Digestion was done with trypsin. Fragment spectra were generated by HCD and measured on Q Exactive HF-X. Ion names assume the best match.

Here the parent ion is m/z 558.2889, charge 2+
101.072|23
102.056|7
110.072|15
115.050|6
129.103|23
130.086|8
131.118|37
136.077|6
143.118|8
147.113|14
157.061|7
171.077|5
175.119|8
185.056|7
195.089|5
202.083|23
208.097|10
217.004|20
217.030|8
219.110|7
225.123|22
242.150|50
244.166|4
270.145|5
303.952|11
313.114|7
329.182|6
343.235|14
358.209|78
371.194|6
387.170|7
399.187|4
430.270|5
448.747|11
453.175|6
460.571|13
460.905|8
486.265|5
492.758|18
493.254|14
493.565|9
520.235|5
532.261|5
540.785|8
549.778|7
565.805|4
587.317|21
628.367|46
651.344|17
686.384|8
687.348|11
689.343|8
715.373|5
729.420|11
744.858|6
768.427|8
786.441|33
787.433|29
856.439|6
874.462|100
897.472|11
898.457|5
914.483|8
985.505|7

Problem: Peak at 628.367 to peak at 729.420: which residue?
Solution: Gap 101.053: threonine (T), residue mass 101.048.

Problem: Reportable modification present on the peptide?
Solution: No reportable modification.

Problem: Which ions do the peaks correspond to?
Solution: 147.113 [y1] | 343.235 [y3] | 430.270 [y4] | 628.367 [y6] | 729.420 [y7] | 786.441 [y8] | 914.483 [y9] | 202.083 [b2] | 387.170 [b4] | 129.103 [y1-H2O] | 130.086 [y1-NH3] | 768.427 [y8-H2O] | 897.472 [y9-NH3] | 448.747 [y9-H2O++] | 185.056 [b2-NH3] | 313.114 [b3-NH3] | 549.778 [precursor-NH3++] | 101.072 [imm. Q]

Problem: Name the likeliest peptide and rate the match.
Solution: SNQGTPTSPVK
Reliability: 0.99

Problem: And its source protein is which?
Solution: Protein phosphatase 1 regulatory subunit 12A (Ppp1r12a, Q9DBR7), residues 402 to 412.

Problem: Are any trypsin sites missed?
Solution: The peptide contains none.

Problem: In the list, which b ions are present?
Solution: b2 and b4.